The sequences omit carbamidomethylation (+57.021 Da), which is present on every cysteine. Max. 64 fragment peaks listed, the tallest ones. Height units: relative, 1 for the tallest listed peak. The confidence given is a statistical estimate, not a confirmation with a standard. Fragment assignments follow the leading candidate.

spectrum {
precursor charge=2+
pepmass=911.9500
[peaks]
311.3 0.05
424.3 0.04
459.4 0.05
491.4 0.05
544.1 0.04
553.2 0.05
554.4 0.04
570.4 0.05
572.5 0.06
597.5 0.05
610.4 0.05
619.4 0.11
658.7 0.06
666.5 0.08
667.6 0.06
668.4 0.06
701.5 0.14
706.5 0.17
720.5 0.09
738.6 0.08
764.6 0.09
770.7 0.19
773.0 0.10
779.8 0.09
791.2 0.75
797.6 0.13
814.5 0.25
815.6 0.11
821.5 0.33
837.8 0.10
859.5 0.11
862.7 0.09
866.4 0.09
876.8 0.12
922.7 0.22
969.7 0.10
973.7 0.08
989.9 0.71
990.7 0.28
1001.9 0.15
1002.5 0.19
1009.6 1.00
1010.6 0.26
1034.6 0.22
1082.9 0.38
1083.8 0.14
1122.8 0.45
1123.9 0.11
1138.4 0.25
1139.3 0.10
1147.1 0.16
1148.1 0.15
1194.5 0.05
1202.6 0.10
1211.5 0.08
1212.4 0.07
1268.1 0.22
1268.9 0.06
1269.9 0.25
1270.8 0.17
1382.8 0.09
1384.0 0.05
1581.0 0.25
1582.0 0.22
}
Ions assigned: {"491.4": "y5", "619.4": "y7 +GA", "706.5": "y8 +S", "821.5": "y9 +N(deam)", "922.7": "y10 +T", "1009.6": "y11 +S", "1122.8": "y12 +I", "1269.9": "y13 +F", "1382.8": "y14 +L", "1581.0": "y16 +PT", "791.2": "y16^2+", "701.5": "b6", "814.5": "b7 +I", "1002.5": "b9 +ST", "553.2": "y12-H2O^2+", "424.3": "b4-NH3", "797.6": "b7-NH3", "815.6": "b7 M+1", "1010.6": "y11 M+1", "1123.9": "y12 M+1", "1270.8": "y13 M+1", "1384.0": "y14 M+1", "1582.0": "y16 M+1"}
Putative peptide: NQPTLFISTN(deam)SGASAASR
Est. probability: 99%
Modifications: deamidation on N10; Elemental formula: C76H123N23O29; Precursor mass error: -0.1 ppm; Matched intensity: 51%; Protein match: TGF-beta-activated kinase 1 and MAP3K7-binding protein 2 (TAB2, Q9NYJ8); Species: Homo sapiens; Precursor neutral mass: 1821.885 Da

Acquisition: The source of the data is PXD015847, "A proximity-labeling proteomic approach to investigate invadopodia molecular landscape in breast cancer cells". Species sampled: Homo sapiens. The sample: strain: MDA-MB-231; material: cells; extract: avidin pulldown of biotinylated proteins. The proteins underwent trypsin digestion. Mass spectrometer used: LTQ Orbitrap Velos. Fragment m/z values are accurate only to about 0.5.